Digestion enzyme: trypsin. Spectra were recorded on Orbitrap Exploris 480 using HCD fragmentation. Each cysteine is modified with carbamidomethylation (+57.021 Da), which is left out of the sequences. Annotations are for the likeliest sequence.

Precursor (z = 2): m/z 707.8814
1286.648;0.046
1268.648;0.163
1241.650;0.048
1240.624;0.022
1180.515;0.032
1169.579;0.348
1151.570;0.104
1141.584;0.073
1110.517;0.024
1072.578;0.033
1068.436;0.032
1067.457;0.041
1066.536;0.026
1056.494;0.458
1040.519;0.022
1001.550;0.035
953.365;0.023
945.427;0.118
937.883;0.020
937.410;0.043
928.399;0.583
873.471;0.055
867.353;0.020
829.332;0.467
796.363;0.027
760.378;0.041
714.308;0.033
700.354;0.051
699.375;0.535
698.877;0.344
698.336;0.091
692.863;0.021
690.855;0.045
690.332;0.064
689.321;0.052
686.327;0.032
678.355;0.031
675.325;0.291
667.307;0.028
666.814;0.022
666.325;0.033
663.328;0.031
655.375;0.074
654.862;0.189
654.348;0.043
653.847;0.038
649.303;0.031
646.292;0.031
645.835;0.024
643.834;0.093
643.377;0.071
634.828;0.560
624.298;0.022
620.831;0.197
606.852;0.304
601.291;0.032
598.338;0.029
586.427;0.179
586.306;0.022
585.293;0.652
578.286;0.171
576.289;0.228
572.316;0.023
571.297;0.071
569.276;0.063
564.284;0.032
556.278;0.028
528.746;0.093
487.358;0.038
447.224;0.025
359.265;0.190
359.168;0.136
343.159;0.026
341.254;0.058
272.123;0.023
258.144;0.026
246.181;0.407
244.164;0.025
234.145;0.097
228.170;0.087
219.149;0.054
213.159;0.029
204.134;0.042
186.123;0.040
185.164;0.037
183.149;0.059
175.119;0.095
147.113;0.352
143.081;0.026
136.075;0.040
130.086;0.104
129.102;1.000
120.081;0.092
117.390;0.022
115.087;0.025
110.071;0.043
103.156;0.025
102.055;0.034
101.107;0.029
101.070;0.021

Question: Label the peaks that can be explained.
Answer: 147.113 = y1 +K; 246.181 = y2 +V; 359.265 = y3 +I; 487.358 = y4 +K; 586.427 = y5 +V; 606.852 = y10²⁺; 359.168 = b3 +SDR; 714.308 = b6 +PEE; 829.332 = b7 +D; 928.399 = b8 +V; 1056.494 = b9 +K; 528.746 = b9²⁺; 1169.579 = b10 +I; 585.293 = b10²⁺; 1268.648 = b11 +V; 634.828 = b11²⁺; 129.102 = y1-H2O; 130.086 = y1-NH3; 228.170 = y2-H2O; 341.254 = y3-H2O; 598.338 = y10-NH3²⁺; 1151.570 = b10-H2O; 576.289 = b10-H2O²⁺; 1141.584 = a10; 698.877 = p-H2O²⁺; 185.164 = IV-CO internal; 213.159 = IV internal; 698.336 = PEEDVK internal; 101.107 = immonium K; 102.055 = immonium E; 699.375 = p-H2O²⁺ isotope

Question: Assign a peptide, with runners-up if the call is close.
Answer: SDRPEEDVKIVK, 99%

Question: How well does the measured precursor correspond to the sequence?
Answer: Taking 707.8805 as the calculated m/z, the error equals +1.3 ppm.

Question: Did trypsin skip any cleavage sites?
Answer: 1 missed, following K9.

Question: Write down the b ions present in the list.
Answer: b3, b6, b7, b8, b9, b10 and b11.